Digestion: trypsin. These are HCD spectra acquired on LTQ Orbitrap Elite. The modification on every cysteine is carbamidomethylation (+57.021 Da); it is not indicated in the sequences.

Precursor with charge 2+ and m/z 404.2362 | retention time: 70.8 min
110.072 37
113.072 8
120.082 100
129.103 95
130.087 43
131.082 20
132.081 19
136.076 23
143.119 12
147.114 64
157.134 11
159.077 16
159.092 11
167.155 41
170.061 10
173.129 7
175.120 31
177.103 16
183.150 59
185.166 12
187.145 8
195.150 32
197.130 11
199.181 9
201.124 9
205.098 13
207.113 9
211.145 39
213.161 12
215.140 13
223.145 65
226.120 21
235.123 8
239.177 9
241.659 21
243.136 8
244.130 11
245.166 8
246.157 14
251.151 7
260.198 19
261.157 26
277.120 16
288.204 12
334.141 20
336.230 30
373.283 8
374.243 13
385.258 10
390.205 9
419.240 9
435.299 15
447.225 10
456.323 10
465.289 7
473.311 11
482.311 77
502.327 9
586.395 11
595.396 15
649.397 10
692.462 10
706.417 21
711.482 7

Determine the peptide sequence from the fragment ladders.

The precursor's neutral mass is 806.458 Da, given m/z 404.2362 and charge 2+.

Here is the y series, read from the C-terminus and starting from water plus a proton (19.018):
y1 147.114: +128.096 = K
y2 260.198: +113.084 = L/I
y3 373.283: +113.085 = L/I
y4 502.327: +129.044 = E
y5 649.397: +147.070 = F
y6 706.417: +57.020 = G
What remains between the final y ion and the whole peptide (MH+)? 101.05 = T

The matched sequence, TGFELIK, has a theoretical mass of 806.454 Da. The ladders do not distinguish L from I.

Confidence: near certain
Peak identities: 147.114 is y1 | 260.198 is y2 | 373.283 is y3 | 502.327 is y4 | 649.397 is y5 | 706.417 is y6 | 159.077 is b2 | 129.103 is y1-18 | 130.087 is y1-17 | 131.082 is a2 | 334.141 is int(GFE) | 390.205 is int(FEL) | 447.225 is int(GFEL) | 120.082 is Imm-F